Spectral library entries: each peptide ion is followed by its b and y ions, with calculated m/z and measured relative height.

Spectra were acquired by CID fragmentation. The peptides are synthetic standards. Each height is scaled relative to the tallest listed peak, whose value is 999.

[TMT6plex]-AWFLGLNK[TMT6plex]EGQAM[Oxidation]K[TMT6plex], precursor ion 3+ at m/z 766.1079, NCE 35
747.439 = 999 b4
851.988 = 999 b11^2
905.518 = 500 y12^2
998.558 = 999 y13^2

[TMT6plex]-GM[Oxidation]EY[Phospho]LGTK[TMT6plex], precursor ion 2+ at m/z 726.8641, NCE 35
287.192 = 330 b1
376.276 = 999 y1
434.227 = 160 b2
445.733 = 10 y5^2
477.323 = 470 y2
510.254 = 90 y6^2
534.345 = 460 y3
563.270 = 589 b3
647.429 = 699 y4
806.299 = 150 b4
890.459 = 649 y5
919.383 = 400 b5
976.405 = 330 b6
1019.501 = 80 y6
1077.453 = 410 b7
1166.537 = 210 y7

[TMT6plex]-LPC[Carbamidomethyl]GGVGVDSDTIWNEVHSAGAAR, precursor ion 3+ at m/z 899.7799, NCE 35
317.193 = 20 y3
343.254 = 836 b1
374.215 = 163 y4
384.709 = 41 y8^2
440.307 = 102 b2
445.252 = 224 y5
449.230 = 20 y9^2
506.252 = 41 y10^2
600.338 = 428 b3
655.834 = 163 y12^2
657.359 = 102 b4
669.343 = 122 y7
706.357 = 387 y13^2
714.381 = 184 b5
763.871 = 204 y14^2
768.411 = 82 y8
807.387 = 143 y15^2
813.449 = 693 b6
864.900 = 265 y16^2
870.471 = 673 b7
914.435 = 82 y17^2
942.945 = 184 y18^2
969.539 = 550 b8
992.480 = 82 y19^2
1011.497 = 734 y10
1020.990 = 82 y20^2
1049.501 = 102 y21^2
1084.566 = 612 b9
1127.044 = 245 b19^2
1129.516 = 41 y22^2
1162.563 = 224 b20^2
1171.598 = 122 b10
1178.043 = 734 y23^2
1191.073 = 102 b21^2
1197.576 = 999 y11
1226.592 = 265 b22^2
1262.110 = 285 b23^2
1286.625 = 306 b11
1310.660 = 163 y12
1387.672 = 204 b12
1411.708 = 82 y13
1500.757 = 449 b13
1526.735 = 41 y14
1613.767 = 82 y15
1686.836 = 102 b14
1728.794 = 61 y16
1800.879 = 41 b15
1929.921 = 41 b16

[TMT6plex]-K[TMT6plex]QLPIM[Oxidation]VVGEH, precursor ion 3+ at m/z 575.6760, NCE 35
285.119 = 10 y2
294.218 = 10 b1^2
342.141 = 70 y3
344.160 = 10 y6^2
358.247 = 70 b2^2
400.702 = 90 y7^2
414.789 = 160 b3^2
441.209 = 50 y4
463.315 = 10 b4^2
505.771 = 100 y9^2
519.857 = 100 b5^2
540.278 = 40 y5
593.375 = 180 b6^2
642.909 = 320 b7^2
687.313 = 20 y6
692.444 = 380 b8^2
715.487 = 50 b2
720.954 = 140 b9^2
785.476 = 999 b10^2
828.571 = 40 b3
897.450 = 50 y8

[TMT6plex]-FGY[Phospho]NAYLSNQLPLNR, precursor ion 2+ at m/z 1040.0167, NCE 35
377.239 = 130 b1
402.246 = 20 y3
434.260 = 90 b2
499.299 = 999 y4
612.383 = 290 y5
677.290 = 100 b3
740.441 = 150 y6
791.333 = 310 b4
854.484 = 270 y7
862.370 = 340 b5
941.516 = 679 y8
1025.433 = 290 b6
1054.600 = 420 y9
1138.517 = 549 b7
1217.664 = 330 y10
1225.549 = 40 b8
1288.701 = 260 y11
1339.592 = 170 b9
1402.744 = 140 y12
1467.651 = 310 b10
1580.735 = 769 b11
1645.773 = 40 y13
1677.788 = 10 b12
1702.795 = 150 y14
1790.872 = 60 b13
1904.915 = 130 b14